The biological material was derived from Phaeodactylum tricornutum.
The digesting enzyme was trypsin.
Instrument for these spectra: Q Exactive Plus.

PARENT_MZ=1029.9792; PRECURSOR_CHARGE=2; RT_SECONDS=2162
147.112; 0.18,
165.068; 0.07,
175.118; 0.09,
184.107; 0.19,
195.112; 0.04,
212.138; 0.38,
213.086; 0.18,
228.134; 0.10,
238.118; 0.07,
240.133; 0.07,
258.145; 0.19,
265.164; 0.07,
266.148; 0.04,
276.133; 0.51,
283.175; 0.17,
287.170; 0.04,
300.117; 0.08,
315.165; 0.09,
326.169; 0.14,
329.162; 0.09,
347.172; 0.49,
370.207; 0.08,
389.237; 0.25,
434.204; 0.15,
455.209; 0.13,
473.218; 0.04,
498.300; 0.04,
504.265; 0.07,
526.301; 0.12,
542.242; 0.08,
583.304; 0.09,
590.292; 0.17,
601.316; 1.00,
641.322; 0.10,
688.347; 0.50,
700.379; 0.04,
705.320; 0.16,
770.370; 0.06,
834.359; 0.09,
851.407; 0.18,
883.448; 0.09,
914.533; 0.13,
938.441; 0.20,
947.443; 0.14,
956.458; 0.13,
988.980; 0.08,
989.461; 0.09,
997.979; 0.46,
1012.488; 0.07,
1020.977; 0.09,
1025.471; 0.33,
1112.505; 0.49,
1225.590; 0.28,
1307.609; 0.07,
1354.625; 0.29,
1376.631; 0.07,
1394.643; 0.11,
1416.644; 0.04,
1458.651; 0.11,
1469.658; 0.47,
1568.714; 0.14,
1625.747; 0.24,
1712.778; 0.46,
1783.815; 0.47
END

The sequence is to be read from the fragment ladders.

The neutral mass of the precursor (m/z 1029.9792, 2+) is 2057.944 Da.

y series read C-terminus first; origin at water plus a proton (19.018):
y1 147.112: +128.094 = K
y3 389.237: +242.125 = maybe E + L/I, or K + N; order not shown
y4 504.265: +115.028 = D
y5 601.316: +97.051 = P
y6 688.347: +87.031 = S
y7 851.407: +163.060 = Y
y8 938.441: +87.034 = S
y9 1025.471: +87.030 = S
y10 1112.505: +87.034 = S
y11 1225.590: +113.085 = L/I
y12 1354.625: +129.035 = E
y13 1469.658: +115.033 = D
y14 1568.714: +99.056 = V
y15 1625.747: +57.033 = G
y16 1712.778: +87.031 = S
Delta mass, final y ion to intact peptide (MH+): 346.17 = residues left unassigned

Reading from the N-terminal end, the b series starts at a proton (1.007):
b2 276.133: +275.126 = maybe F + Q, or K + M(+15.99); order not shown
b3 347.172: +71.039 = A
b4 434.204: +87.032 = S
b ion 590.292: +156.088 = maybe R, or G + V; order not shown
b ion 705.320: +115.028 = D
b ion 834.359: +129.039 = E
b ion 947.443: +113.084 = L/I

The steps fix [275.126]ASGVDELSSSYSPD[242.125]K, where a mass stands for residues that they leave open. Each L may be isoleucine.

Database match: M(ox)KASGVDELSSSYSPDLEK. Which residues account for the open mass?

- M(ox)K: calculated 275.130, observed 275.126
- LE: calculated 242.127, observed 242.125
Calculated mass 2057.946 Da; observed 2057.944 Da.

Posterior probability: 99%
Fragment assignments:
* 601.316 = y5+
* 276.133 = b2+
* 688.347 = y6+
* 1112.505 = y10+
* 347.172 = b3+
* 1469.658 = y13+
* 1712.778 = y16+
* 997.979 = precursor-CH4SO++
* 212.138 = b2-CH4SO+
* 1025.471 = y9+
* 1354.625 = y12+
* 1225.590 = y11+
* 389.237 = y3+
* 1625.747 = y15+
* 938.441 = y8+
* 258.145 = y2-H2O+
* 851.407 = y7+
* 147.112 = y1+
* 213.086 = int PD
* 590.292 = b6+
* 283.175 = b3-CH4SO+
* 705.320 = b7+
* 434.204 = b4+
* 947.443 = b9+
* 1568.714 = y14+
* 326.169 = int PDL
* 956.458 = y18++
* 455.209 = int PDLE
* 1394.643 = b14-CH4SO+
* 641.322 = b7-CH4SO+
* 883.448 = b9-CH4SO+
* 315.165 = int ASGV
* 834.359 = b8+
* 583.304 = y5-H2O+
* 329.162 = b3-H2O+
* 1020.977 = precursor-H2O++
* 300.117 = int SPD
* 370.207 = b4-CH4SO+
* 504.265 = y4+
* 1307.609 = b13-CH4SO+
* 287.170 = int KAS
* 473.218 = b5-H2O+